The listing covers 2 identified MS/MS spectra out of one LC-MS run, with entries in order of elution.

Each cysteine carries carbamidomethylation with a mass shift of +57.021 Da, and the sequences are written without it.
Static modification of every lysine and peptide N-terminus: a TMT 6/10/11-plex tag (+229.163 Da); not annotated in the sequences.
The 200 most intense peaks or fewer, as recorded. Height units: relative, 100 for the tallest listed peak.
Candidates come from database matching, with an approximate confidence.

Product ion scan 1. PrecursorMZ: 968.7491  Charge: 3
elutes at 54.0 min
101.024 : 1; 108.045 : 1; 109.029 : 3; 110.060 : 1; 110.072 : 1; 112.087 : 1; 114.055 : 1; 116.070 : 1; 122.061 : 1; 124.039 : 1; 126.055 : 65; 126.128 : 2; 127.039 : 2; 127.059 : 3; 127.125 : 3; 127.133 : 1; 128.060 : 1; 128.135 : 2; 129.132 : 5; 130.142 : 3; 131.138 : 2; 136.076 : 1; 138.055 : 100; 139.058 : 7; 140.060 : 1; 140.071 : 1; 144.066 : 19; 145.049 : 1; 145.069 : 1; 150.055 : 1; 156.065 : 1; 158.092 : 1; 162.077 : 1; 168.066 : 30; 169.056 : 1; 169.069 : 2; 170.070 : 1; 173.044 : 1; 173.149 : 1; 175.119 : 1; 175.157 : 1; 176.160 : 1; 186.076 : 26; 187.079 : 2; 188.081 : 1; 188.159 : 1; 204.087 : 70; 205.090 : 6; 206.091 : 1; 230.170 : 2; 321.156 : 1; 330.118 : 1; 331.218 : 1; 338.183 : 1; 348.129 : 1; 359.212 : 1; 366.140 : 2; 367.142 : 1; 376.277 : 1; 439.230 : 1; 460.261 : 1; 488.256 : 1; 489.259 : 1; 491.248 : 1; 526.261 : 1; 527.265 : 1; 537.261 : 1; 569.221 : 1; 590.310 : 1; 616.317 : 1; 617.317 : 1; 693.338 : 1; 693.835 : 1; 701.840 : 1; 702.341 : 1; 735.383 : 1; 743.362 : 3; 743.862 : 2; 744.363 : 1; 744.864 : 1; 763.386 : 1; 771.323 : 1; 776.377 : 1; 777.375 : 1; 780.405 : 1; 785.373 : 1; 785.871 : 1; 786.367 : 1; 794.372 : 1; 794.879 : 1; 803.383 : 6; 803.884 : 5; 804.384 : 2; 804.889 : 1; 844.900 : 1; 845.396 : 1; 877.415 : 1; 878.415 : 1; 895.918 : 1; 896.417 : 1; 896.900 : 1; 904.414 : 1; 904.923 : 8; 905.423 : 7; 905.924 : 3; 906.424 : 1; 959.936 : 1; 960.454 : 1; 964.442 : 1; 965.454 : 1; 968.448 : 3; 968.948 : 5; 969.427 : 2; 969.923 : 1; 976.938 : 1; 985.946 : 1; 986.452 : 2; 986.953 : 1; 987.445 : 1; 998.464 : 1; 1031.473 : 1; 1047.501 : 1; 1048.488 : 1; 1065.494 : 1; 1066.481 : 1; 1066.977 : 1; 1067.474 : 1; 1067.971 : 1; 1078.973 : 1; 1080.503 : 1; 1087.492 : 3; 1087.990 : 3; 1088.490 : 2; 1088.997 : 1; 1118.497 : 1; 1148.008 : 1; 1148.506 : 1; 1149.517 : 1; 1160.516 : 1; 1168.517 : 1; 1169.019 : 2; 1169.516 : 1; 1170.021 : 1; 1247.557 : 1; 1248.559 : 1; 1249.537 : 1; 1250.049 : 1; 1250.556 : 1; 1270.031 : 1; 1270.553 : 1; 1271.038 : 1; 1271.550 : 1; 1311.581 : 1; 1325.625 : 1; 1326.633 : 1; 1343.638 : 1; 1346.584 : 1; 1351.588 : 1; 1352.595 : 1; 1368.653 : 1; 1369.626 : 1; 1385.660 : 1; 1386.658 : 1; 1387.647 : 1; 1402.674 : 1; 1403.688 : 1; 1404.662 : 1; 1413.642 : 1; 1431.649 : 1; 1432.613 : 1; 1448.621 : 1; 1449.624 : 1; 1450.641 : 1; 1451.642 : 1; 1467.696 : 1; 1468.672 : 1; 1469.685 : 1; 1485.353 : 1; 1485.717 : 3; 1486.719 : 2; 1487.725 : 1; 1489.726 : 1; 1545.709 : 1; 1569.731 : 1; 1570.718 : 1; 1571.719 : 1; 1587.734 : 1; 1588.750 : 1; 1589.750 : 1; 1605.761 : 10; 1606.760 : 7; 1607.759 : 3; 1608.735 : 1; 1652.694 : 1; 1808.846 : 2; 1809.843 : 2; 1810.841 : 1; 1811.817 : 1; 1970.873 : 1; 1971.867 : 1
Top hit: EEQFN(+1501.56)STYR
Probability: 90%
PTMs: an N-glycan of composition HexNAc5Hex3 on N5
Precursor error: -0.9 ppm
Residues whose order the peaks leave open: E1-E2, Q3-Y8
Peaks accounted for:
m/z 138.055: oxonium HexNAc fragment
m/z 204.087: oxonium HexNAc
m/z 168.066: oxonium HexNAc-2H2O
m/z 186.076: oxonium HexNAc-H2O
m/z 144.066: oxonium HexNAc fragment
m/z 1605.761: Y1
m/z 904.923: Y2(2+)
m/z 905.423: Y2(2+)+i
m/z 139.058: oxonium HexNAc fragment+i
m/z 1606.760: Y1+i
m/z 803.383: Y1(2+)
m/z 205.090: oxonium HexNAc+i
m/z 129.132: reporter
m/z 803.884: Y1(2+)+i
m/z 130.142: reporter
m/z 127.125: reporter
m/z 905.924: Y2(2+)+2i
m/z 1607.759: Y1+2i
m/z 126.128: reporter
m/z 131.138: reporter
m/z 366.140: oxonium HexHexNAc
m/z 230.170: tag ion
m/z 1808.846: Y2
m/z 187.079: oxonium HexNAc-H2O+i
m/z 804.384: Y1(2+)+2i
m/z 986.452: Y3(2+)+i
m/z 169.069: oxonium HexNAc-2H2O+i
m/z 1809.843: Y2+i
m/z 128.135: reporter
m/z 175.119: y1
m/z 985.946: Y3(2+)
m/z 906.424: Y2(2+)+3i
m/z 1402.674: Y0
m/z 145.069: oxonium HexNAc fragment+i
m/z 488.256: b2
m/z 1066.977: Y4(2+)
m/z 206.091: oxonium HexNAc+2i
m/z 1067.474: Y4(2+)+i
m/z 986.953: Y3(2+)+2i
m/z 1810.841: Y2+2i
m/z 1403.688: Y0+i
m/z 804.889: Y1(2+)+3i
m/z 367.142: oxonium HexHexNAc+i
m/z 1067.971: Y4(2+)+2i
m/z 112.087: immonium R-17
m/z 489.259: b2+i
m/z 140.060: oxonium HexNAc fragment+2i
m/z 188.081: oxonium HexNAc-H2O+2i
m/z 127.133: reporter

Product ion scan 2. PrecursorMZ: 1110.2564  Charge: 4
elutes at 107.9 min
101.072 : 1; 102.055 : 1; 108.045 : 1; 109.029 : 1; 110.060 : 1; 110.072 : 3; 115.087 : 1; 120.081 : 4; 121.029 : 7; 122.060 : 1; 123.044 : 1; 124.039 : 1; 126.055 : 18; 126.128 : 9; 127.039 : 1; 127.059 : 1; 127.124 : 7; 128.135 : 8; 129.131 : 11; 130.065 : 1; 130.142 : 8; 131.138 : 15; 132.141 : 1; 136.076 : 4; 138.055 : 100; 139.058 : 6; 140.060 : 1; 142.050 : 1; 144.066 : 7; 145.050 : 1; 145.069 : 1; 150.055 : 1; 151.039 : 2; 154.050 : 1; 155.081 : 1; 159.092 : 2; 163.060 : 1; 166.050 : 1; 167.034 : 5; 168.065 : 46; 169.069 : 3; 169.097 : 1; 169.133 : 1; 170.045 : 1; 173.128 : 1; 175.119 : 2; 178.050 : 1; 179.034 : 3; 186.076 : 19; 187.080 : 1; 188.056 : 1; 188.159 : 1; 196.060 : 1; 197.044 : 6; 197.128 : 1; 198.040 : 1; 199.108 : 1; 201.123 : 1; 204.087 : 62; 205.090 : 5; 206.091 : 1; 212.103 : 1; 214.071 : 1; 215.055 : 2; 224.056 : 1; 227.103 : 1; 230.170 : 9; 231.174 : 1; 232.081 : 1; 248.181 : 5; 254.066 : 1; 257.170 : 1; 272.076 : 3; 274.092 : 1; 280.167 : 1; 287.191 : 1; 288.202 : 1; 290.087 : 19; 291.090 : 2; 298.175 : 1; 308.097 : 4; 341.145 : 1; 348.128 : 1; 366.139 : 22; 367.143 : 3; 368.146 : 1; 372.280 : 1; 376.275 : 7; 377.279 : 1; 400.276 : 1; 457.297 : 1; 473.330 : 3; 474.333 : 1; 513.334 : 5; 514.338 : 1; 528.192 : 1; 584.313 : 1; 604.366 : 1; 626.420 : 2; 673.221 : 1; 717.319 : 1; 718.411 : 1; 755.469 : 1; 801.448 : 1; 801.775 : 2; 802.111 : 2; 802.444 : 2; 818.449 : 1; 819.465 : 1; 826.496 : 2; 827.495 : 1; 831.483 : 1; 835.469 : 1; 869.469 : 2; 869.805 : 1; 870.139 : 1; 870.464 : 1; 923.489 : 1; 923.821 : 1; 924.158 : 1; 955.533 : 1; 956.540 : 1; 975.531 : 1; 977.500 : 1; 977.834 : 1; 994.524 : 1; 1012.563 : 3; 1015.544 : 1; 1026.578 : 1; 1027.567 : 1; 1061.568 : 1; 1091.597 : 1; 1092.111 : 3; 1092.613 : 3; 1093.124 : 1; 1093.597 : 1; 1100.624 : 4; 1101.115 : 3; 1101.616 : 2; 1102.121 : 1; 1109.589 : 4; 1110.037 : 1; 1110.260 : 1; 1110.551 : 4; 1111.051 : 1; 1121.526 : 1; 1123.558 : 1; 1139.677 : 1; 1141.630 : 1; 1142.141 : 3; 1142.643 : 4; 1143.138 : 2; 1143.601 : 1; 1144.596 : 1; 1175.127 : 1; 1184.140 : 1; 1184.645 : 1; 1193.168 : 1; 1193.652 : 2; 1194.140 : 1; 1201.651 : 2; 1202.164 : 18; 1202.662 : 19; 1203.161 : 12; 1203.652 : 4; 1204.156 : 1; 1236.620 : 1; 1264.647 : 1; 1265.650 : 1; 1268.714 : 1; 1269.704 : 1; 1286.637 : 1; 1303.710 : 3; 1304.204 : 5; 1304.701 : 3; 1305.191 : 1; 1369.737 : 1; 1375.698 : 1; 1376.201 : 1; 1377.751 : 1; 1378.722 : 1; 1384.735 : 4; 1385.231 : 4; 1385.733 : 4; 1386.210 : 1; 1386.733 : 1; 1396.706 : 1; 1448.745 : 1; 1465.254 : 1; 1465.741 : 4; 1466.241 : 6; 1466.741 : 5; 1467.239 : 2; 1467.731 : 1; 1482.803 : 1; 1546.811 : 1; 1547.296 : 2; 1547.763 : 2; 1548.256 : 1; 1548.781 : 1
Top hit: GLGFN(+2236.76)LTELAEAEIHK picked at isotope +1
Probability: 90%
PTMs: an N-glycan of composition HexNAc4Hex5NeuGc2 on N5
Organism: Bos taurus
Residues whose order the peaks leave open: G1-T7, A10-E11
Peaks accounted for:
m/z 138.055: oxonium HexNAc fragment
m/z 204.087: oxonium HexNAc
m/z 168.065: oxonium HexNAc-2H2O
m/z 366.139: oxonium HexHexNAc
m/z 290.087: oxonium NeuGc-H2O
m/z 186.076: oxonium HexNAc-H2O
m/z 1202.662: Y1(2+)+i
m/z 1202.164: Y1(2+)
m/z 131.138: reporter
m/z 1203.161: Y1(2+)+2i
m/z 129.131: reporter
m/z 126.128: reporter
m/z 230.170: tag ion
m/z 130.142: reporter
m/z 128.135: reporter
m/z 376.275: y1
m/z 127.124: reporter
m/z 144.066: oxonium HexNAc fragment
m/z 139.058: oxonium HexNAc fragment+i
m/z 1466.241: Y4(2+)+i
m/z 205.090: oxonium HexNAc+i
m/z 1304.204: Y2(2+)+i
m/z 513.334: y2
m/z 1466.741: Y4(2+)+2i
m/z 1385.231: Y3(2+)+i
m/z 1465.741: Y4(2+)
m/z 308.097: oxonium NeuGc
m/z 120.081: immonium F
m/z 1100.624: Y0(2+)
m/z 1384.735: Y3(2+)
m/z 1385.733: Y3(2+)+2i
m/z 110.072: immonium H
m/z 169.069: oxonium HexNAc-2H2O+i
m/z 1303.710: Y2(2+)
m/z 367.143: oxonium HexHexNAc+i
m/z 1304.701: Y2(2+)+2i
m/z 802.111: Y1(3+)+i
m/z 801.775: Y1(3+)
m/z 626.420: y3
m/z 1467.239: Y4(2+)+3i
m/z 291.090: oxonium NeuGc-H2O+i
m/z 826.496: y5
m/z 802.444: Y1(3+)+2i
m/z 869.469: Y2(3+)
m/z 869.805: Y2(3+)+i
m/z 1546.811: Y5(2+)
m/z 187.080: oxonium HexNAc-H2O+i
m/z 1305.191: Y2(2+)+3i
m/z 231.174: tag ion+i
m/z 1139.677: y8
m/z 514.338: y2+i
m/z 755.469: y4
m/z 1026.578: y7
m/z 1268.714: y9
m/z 377.279: y1+i
m/z 870.139: Y2(3+)+2i
m/z 827.495: y5+i
m/z 368.146: oxonium HexHexNAc+2i
m/z 132.141: reporter+i
m/z 102.055: immonium E
m/z 206.091: oxonium HexNAc+2i
m/z 140.060: oxonium HexNAc fragment+2i
m/z 145.069: oxonium HexNAc fragment+i

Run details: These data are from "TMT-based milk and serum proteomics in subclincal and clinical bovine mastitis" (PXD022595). The biological material was derived from Bos taurus. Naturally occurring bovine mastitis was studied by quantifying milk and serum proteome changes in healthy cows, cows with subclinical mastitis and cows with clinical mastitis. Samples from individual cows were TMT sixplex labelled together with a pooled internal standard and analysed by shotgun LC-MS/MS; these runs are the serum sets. Conditions of this sample: material: serum. Digested with trypsin. The peptides were measured on Q Exactive.